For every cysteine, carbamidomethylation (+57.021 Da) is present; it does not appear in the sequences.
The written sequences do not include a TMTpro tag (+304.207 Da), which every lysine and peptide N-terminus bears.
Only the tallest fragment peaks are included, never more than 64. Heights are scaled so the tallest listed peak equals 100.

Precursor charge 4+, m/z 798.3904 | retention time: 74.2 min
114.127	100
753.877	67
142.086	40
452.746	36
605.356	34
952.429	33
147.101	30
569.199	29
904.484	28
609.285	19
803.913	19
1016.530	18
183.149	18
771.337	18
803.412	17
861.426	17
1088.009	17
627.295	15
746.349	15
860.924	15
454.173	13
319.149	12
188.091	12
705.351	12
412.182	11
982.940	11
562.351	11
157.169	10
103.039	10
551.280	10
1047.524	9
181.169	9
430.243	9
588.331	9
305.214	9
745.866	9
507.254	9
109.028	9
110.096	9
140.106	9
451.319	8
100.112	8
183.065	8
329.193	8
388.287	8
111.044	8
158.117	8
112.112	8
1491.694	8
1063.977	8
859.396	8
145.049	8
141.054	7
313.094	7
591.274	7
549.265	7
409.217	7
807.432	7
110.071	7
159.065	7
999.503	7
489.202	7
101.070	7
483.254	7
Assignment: YCRPESQEHPEADPGSAAPY[Phospho]LK (highly likely)
Molecular formula: C124[13C]14H211N32[15N]4O46PS | Theoretical neutral mass: 3189.5088 Da | Precursor mass error: +7.4 ppm | Share of listed intensity explained: 19% | From protein: Signal transducer and activator of transcription 3 (STAT3, P40763) | Organism: Homo sapiens | Precursor neutral mass: 3189.532 Da | Order taken from the database: Y1-S6, Q7-H9, P10-E11, A12-D13, P14-A18, Y20-L21
Marked peaks:
114.127	100 ?
753.877	67 ?
142.086	40 ?
452.746	36 y4^2
605.356	34 ?
952.429	33 b13^2
147.101	30 ?
569.199	29 ?
904.484	28 y4
609.285	19 ?
803.913	19 ?
1016.530	18 ?
183.149	18 ?
771.337	18 ?
803.412	17 ?
861.426	17 ?
1088.009	17 ?
627.295	15 ?
746.349	15 b9^2
860.924	15 ?
454.173	13 ?
319.149	12 ?
188.091	12 ?
705.351	12 ?
412.182	11 ?
982.940	11 ?
562.351	11 ?
157.169	10 ?
103.039	10 ?
551.280	10 ?
1047.524	9 ?
181.169	9 ?
430.243	9 ?
588.331	9 ?
305.214	9 tag ion
745.866	9 ?
507.254	9 ?
109.028	9 ?
110.096	9 ?
140.106	9 ?
451.319	8 y1
100.112	8 ?
183.065	8 ?
329.193	8 ?
388.287	8 ?
111.044	8 ?
158.117	8 ?
112.112	8 ?
1491.694	8 b9
1063.977	8 b16-18^2
859.396	8 b11^2
145.049	8 ?
141.054	7 ?
313.094	7 ?
591.274	7 ?
549.265	7 b6^2
409.217	7 ?
807.432	7 y3
110.071	7 imm H
159.065	7 ?
999.503	7 ?
489.202	7 ?
101.070	7 imm Q
483.254	7 ?

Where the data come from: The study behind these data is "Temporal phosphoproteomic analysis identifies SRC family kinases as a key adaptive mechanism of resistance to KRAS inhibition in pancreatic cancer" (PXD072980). The biological source of the sample is Homo sapiens. Recorded for this sample: strain: SW1990; material: pancreatic cancer cells. The proteins underwent trypsin digestion. Measured on Orbitrap Exploris 480 (HCD).